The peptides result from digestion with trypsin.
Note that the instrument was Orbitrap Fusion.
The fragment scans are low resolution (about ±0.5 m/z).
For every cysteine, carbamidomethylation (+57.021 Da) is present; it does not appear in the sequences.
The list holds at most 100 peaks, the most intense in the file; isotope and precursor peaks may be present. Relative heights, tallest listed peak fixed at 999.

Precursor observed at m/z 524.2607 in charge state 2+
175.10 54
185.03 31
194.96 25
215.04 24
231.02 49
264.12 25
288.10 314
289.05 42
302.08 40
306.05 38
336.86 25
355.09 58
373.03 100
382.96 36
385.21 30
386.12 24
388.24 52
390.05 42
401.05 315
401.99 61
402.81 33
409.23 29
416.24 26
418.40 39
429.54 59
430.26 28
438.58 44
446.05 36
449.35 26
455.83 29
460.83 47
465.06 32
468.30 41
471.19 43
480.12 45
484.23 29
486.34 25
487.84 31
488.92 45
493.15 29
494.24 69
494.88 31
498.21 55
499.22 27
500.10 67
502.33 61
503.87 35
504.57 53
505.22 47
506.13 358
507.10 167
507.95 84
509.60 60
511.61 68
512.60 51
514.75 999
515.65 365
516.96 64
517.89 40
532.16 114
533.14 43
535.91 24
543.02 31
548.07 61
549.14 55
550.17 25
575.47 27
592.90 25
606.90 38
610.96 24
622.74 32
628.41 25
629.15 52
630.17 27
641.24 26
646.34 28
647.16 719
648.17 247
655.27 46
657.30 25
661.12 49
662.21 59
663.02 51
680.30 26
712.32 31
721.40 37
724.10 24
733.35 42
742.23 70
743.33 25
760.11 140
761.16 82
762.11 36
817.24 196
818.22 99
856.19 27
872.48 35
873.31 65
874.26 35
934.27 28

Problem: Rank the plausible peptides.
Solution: DDGLDMLLR [confident]

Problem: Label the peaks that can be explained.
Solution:
175.10 → y1+
231.02 → b2+
288.10 → y2+
373.03 → a4+
401.05 → y3+ or b4+
532.16 → y4+
533.14 → y4+ isotope
647.16 → y5+
648.17 → y5+ isotope
760.11 → b7+ or y6+
817.24 → y7+
818.22 → y7+ isotope
873.31 → b8+
874.26 → b8+ isotope

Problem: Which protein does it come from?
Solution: 3'(2'),5'-bisphosphate nucleotidase (SAL1, A0A411I649), residues 122 to 130 (shared; other genes: 1).

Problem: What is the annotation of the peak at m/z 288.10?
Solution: m/z 288.10 is assigned as y2+, that is, the last 2 residues (LR), charge 1+.